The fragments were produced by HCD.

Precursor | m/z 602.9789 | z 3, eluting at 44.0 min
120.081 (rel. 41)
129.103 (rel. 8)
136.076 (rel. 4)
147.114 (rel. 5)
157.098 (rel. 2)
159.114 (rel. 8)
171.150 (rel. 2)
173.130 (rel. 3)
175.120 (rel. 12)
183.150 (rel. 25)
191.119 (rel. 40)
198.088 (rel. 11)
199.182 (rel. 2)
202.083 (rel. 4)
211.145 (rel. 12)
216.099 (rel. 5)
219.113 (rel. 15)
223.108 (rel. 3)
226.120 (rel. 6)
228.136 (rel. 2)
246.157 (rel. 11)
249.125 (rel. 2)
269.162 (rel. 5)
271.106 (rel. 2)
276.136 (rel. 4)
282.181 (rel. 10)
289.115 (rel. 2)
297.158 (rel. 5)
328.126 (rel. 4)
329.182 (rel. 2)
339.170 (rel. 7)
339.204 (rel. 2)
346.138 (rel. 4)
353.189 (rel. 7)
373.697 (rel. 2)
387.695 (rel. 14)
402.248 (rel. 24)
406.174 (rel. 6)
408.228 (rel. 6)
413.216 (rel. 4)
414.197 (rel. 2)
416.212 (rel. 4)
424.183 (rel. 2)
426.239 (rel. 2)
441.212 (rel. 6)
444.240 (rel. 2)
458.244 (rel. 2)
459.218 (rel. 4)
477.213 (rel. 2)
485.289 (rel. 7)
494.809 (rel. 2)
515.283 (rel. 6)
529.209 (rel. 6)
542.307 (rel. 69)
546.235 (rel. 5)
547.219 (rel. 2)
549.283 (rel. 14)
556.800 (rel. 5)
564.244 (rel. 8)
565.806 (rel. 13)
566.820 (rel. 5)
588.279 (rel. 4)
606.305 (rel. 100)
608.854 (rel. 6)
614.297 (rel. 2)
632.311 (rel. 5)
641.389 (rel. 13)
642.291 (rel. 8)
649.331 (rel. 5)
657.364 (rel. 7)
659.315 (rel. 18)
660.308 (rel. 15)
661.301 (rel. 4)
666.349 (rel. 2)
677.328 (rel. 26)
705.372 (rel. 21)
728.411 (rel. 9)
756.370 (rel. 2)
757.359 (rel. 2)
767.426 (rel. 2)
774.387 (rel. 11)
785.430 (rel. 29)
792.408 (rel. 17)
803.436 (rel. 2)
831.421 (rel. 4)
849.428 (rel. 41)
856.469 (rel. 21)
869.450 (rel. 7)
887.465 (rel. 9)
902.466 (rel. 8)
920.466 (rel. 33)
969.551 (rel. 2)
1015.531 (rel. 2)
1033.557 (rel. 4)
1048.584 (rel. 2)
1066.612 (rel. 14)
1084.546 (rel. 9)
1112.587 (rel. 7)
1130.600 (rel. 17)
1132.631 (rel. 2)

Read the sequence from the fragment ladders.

The precursor ion at m/z 602.9789 carries charge 3+, so its neutral mass is 1805.915 Da.

y-ion ladder, read starting at the C-terminus, from H2O plus a proton (19.018):
y1 175.120: +156.102 = R
y2 246.157: +71.037 = A
y? 402.248: +156.091 = a gap that fits R, or G + V (order open)
y? 549.283: +147.035 = M(+15.99)
y? 606.305: +57.022 = G
y? 705.372: +99.067 = V
y? 792.408: +87.036 = S
y? 849.428: +57.020 = G
y? 920.466: +71.038 = A
y? 1033.557: +113.091 = L/I
y? 1130.600: +97.043 = P
Taking the last y ion from MH+ leaves 676.32 = an unassigned stretch

b ladder, starting at 1.007 for a proton, read from the N-terminus:
b2 219.113: +218.106 = a gap that fits A + F (order open)
b3 276.136: +57.023 = G
b5 477.213: +201.077 = a gap that fits N + S (order open)
b6 564.244: +87.031 = S
b7 677.328: +113.084 = L/I
b8 774.387: +97.059 = P
b9 887.465: +113.078 = L/I
b? 1015.531: +128.066 = a gap that fits Q, or A + G (order open)

Result: [218.106]G[201.077]SLPLAGSVGM(+15.99)[156.091]AR, incomplete where a mass is shown. I and L are not distinguished.

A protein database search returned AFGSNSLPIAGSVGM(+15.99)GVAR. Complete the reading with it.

Gap 218.106 -> AF (218.106)
Gap 201.077 -> SN (201.075)
Gap 156.091 -> GV (156.090)
Total: 1805.909 Da calculated, 1805.915 Da from the precursor.

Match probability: 99%
Fragment annotation: 120.081 imm. F, 129.103 internal VG-CO, 157.098 internal VG, 175.120 y1+, 183.150 internal LP-CO, 191.119 a2+, 198.088 internal AGS-H2O, 202.083 internal SN, 211.145 internal LP, 216.099 internal AGS, 219.113 b2+, 228.136 internal GVA, 246.157 y2+, 271.106 internal SNS-H2O, 276.136 b3+, 282.181 internal PIA, 289.115 internal SNS, 329.182 internal IAGS, 339.204 internal PIAG, 346.138 internal GSNS, 353.189 y7++, 402.248 y4+, 406.174 internal FGSN, 416.212 y9-H2O++, 426.239 internal PIAGS, 477.213 b5+, 542.307 y6-CH4SO+, 546.235 b6-H2O+, 547.219 b6-NH3+, 549.283 y5+, 556.800 y12-H2O++, 564.244 b6+, 565.806 y12++, 606.305 y6+, 649.331 a7+, 659.315 b7-H2O+, 660.308 b7-NH3+, 677.328 b7+, 705.372 y7+, 728.411 y8-CH4SO+, 756.370 b8-H2O+, 757.359 b8-NH3+, 774.387 b8+, 785.430 y9-CH4SO+, 792.408 y8+, 831.421 y9-H2O+, 849.428 y9+, 856.469 y10-CH4SO+, 869.450 b9-H2O+, 887.465 b9+, 920.466 y10+, 969.551 y11-CH4SO+, 1015.531 b11+, 1033.557 y11+, 1066.612 y12-CH4SO+, 1084.546 b12-H2O+, 1112.587 y12-H2O+, 1130.600 y12+